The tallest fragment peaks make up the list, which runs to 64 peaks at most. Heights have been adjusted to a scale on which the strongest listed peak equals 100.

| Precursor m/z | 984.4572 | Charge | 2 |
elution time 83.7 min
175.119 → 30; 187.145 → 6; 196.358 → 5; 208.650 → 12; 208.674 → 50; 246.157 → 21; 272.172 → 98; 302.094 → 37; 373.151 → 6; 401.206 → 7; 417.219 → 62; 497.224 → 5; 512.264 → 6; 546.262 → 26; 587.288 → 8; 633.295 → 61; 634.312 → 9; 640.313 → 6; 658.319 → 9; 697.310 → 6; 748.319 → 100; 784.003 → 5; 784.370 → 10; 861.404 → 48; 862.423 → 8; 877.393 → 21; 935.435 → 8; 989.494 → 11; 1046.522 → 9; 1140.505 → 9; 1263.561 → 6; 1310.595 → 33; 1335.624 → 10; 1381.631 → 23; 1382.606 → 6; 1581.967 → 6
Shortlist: {"TLGEWAGLC(triox)KIDSEGNAR": 0.90}
Theoretical neutral mass: 1966.9055 Da | Precursor mass error: -2.8 ppm | Backbone bonds with an ion: 13 of 17 | Observed mass: 1966.900 Da | Residues whose order the peaks leave open: T1-L2, G3-E4, G7-L8, G15-N16
Matched peaks: y1 175.119, y2 246.157, y4 417.219, y5 546.262, y6 633.295, y7 748.319, y8 861.404, y9 989.494, y10 1140.505, y12 1310.595, y13 1381.631, y14++ 784.370, y16++ 877.393, b4 401.206, b5 587.288, b6 658.319, b12 1335.624, b6-H2O 640.313, a2 187.145, internal-GEW 373.151

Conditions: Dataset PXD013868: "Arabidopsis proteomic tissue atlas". Species of origin: Arabidopsis thaliana. Sample conditions: strain: Columbia-0; genotype: wild type. Proteolytic enzyme: trypsin. The instrument was Q Exactive HF, and the fragmentation method was HCD.